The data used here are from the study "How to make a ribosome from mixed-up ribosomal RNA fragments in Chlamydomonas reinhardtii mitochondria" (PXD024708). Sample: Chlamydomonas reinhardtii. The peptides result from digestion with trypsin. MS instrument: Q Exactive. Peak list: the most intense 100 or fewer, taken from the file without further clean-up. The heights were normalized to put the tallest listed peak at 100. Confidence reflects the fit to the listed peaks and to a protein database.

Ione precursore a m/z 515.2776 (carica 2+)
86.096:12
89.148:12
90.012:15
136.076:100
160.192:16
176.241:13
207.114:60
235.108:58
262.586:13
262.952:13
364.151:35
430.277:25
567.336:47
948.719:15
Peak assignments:
* 136.08 = immonium Y
* 207.11 = a2+
* 235.11 = b2+
* 567.34 = y5+
* 364.15 = b3+
* 430.28 = y4+
* 86.10 = immonium L/I
Candidate sequences: {"YAEVHAAIR": "near certain, 99%"}
Mods: none; Calculated mass: 1028.5403 Da; Error: +0.3 ppm; Backbone bonds with an ion: 4 of 8; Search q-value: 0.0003; Precursor neutral mass: 1028.541 Da; Stretches of unproven order: Y1-A2, A6-R9